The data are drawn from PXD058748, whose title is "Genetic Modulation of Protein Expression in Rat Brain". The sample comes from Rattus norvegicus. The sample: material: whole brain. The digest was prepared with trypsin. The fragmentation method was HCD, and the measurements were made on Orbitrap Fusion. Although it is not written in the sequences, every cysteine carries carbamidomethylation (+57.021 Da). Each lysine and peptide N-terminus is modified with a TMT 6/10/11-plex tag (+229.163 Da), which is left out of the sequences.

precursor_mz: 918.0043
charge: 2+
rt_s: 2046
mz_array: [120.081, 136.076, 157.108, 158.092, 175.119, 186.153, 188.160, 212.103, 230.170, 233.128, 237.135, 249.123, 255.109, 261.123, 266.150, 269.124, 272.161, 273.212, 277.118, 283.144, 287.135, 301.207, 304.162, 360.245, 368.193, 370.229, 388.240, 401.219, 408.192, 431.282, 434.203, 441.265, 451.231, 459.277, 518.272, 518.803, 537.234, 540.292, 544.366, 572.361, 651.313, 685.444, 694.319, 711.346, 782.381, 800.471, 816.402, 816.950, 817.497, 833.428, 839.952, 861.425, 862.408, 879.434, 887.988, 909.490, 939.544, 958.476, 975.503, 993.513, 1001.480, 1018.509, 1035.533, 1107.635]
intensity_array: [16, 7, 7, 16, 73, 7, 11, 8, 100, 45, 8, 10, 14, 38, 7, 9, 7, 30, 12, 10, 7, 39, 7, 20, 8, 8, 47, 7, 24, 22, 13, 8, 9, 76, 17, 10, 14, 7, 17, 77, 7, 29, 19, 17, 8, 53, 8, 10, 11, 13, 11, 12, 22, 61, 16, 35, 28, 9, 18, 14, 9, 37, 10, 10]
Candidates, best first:
1. ASALIDRPAPYFER [secure]
Molecular formula: C81[13C]4H132N21[15N]O23
Error: +0.0 ppm
Cleavages seen: 12 of 13
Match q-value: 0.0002
Neutral mass: 1833.994 Da
Ions assigned:
* 230.170 = tag ion
* 572.361 = b4+
* 459.277 = b3+
* 175.119 = y1+
* 879.434 = y7+
* 800.471 = b6+
* 388.240 = b2+
* 233.128 = int. PY-CO
* 301.207 = b1+
* 261.123 = int. PY
* 1018.509 = y8-NH3+
* 909.490 = parent-NH3++
* 273.212 = a1+
* 685.444 = b5+
* 939.544 = b7-NH3+
* 408.192 = int. PYF
* 862.408 = y7-NH3+
* 431.282 = a3+
* 360.245 = a2+
* 694.319 = y5-NH3+
* 544.366 = a4+
* 711.346 = y5+
* 518.272 = y8++
* 158.092 = y1-NH3+
* 120.081 = F immonium
* 537.234 = int. PYFE
* 434.203 = y3-NH3+
* 277.118 = int. FE
* 861.425 = y7-H2O+
* 1107.635 = b9-NH3+
* 518.803 = b8-NH3++
* 1035.533 = y8+
* 249.123 = int. FE-CO
* 451.231 = y3+
* 441.265 = b3-H2O+
* 782.381 = y6+
* 370.229 = b2-H2O+
* 304.162 = y2+
* 136.076 = Y immonium
* 287.135 = y2-NH3+
* 272.161 = int. SAL
* 266.150 = int. PAP
* 157.108 = y1-H2O+